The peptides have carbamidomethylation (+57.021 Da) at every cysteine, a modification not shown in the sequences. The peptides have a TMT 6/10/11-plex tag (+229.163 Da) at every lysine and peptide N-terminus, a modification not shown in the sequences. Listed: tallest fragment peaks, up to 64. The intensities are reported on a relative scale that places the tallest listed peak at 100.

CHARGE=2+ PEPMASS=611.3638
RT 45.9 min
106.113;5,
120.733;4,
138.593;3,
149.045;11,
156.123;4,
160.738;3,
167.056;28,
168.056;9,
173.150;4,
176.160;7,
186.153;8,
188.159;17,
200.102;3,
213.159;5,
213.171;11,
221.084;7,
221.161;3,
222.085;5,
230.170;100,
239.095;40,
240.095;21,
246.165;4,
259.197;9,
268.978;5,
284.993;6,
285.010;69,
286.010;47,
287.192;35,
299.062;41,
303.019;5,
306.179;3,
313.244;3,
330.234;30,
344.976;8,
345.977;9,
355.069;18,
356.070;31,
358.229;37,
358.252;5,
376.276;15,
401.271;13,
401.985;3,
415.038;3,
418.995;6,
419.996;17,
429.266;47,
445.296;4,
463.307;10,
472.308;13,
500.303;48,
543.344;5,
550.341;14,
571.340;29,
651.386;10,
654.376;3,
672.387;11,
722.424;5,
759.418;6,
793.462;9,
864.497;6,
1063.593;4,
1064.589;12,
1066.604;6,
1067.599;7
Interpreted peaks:
230.170,cleaved tag
259.197,a1
287.192,b1
330.234,a2
358.229,b2
376.276,y1
401.271,a3
429.266,b3
445.296,y2-H2O
463.307,y2
472.308,a4
500.303,b4
543.344,a5
550.341,y3
571.340,b5
651.386,y4
654.376,b6-H2O
672.387,b6
722.424,y5
759.418,b7
793.462,y6
864.497,y7
Hits:
1. GAAAATSSK (confidence 99%)
Chemical formula: C46[13C]8H94N12[15N]2O17
Calculated monoisotopic mass: 1220.7130 Da
Precursor mass error: +0.0 ppm
Share of listed intensity explained: 47%
Cleavages seen: 8 of 8
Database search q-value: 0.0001
Protein's organism: Homo sapiens
Neutral mass: 1220.713 Da

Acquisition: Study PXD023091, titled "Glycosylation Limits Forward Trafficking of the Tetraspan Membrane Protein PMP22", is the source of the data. Sample origin: Homo sapiens. Experimental condition: strain: HEK293; material: cell lysate; treatment: anti-myc co-immunoprecipitation (PMP22 bait); extract: anti-myc immunoprecipitate; method: TMT 6-plex, MudPIT LC-MS/MS. Digestion: trypsin. The experiment used HCD for fragmentation.